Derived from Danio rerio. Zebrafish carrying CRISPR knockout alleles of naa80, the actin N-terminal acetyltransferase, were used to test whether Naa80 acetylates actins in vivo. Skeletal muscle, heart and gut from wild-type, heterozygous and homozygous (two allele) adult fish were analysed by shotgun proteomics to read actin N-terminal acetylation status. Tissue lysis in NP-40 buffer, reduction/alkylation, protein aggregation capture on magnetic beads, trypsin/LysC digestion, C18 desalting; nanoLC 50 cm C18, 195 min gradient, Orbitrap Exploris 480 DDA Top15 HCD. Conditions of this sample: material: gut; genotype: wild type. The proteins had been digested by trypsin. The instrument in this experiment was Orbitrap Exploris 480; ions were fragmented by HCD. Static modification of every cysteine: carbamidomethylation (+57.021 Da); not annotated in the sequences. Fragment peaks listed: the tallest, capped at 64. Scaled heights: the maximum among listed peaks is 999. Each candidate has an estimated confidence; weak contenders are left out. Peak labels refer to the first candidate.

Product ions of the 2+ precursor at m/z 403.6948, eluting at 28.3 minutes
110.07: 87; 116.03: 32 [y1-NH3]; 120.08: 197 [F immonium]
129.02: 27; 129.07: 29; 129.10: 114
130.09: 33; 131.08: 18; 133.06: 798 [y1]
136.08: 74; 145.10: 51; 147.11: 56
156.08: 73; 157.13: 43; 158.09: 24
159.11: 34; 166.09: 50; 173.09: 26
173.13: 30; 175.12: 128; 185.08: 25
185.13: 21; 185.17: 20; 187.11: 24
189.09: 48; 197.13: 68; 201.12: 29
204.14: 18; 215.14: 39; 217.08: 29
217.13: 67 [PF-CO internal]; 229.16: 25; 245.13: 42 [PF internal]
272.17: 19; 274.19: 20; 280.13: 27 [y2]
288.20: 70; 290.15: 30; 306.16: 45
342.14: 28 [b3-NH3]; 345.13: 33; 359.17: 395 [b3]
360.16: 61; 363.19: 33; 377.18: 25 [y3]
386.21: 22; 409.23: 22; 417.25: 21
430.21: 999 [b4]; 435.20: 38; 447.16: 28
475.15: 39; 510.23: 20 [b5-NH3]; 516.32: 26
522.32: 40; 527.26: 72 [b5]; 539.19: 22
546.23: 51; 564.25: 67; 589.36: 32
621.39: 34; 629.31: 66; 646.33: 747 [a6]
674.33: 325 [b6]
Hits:
  RSDAPFN (probable)
Modifications: none
Elemental formula: C34H51N11O12
Theoretical neutral mass: 805.3719 Da
Mass error: +3.9 ppm
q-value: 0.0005
From protein: Ribosomal protein L18 (rpl18, Q6DGL0)
Protein's organism: Danio rerio
Precursor neutral mass: 805.375 Da
Specificity: one end was not made by the enzyme
Residues the ladder does not order: R1-D3